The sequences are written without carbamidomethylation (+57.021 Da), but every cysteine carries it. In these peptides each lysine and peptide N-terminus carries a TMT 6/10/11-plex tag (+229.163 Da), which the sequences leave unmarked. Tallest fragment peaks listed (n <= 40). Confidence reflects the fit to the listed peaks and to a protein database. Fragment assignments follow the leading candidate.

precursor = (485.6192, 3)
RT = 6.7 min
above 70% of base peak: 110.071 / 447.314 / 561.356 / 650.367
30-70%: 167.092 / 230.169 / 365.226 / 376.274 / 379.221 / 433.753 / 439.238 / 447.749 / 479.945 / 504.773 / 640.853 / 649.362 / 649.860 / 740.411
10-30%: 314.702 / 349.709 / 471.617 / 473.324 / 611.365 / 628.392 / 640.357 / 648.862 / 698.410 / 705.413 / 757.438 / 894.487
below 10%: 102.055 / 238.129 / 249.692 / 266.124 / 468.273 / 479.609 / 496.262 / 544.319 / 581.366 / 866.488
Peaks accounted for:
imm H: 110.071
y3: 561.356
y2: 447.314
parent-NH3³⁺: 479.945
b4²⁺: 379.221
intact tag: 230.169
y1: 376.274
b6²⁺: 504.773
b4-NH3: 740.411
b5²⁺: 447.749
b5-NH3²⁺: 439.238
y4²⁺: 349.709
b3-NH3: 611.365
b3²⁺: 314.702
b3: 628.392
y4: 698.410
b5: 894.487
b4: 757.438
parent-H2O³⁺: 479.609
b6-NH3²⁺: 496.262
y3-NH3: 544.319
imm E: 102.055
Putative peptide: RIEEHNAK - high
Molecular formula: C57[13C]8H109N17[15N]2O18
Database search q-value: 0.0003
Order not shown by the fragments: R1-E3

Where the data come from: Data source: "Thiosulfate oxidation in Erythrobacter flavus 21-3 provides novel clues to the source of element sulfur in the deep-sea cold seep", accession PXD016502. The sample was sourced from Qipengyuania flava. Proteolysis was carried out with trypsin. Instrument and fragmentation method: Q Exactive Plus, HCD.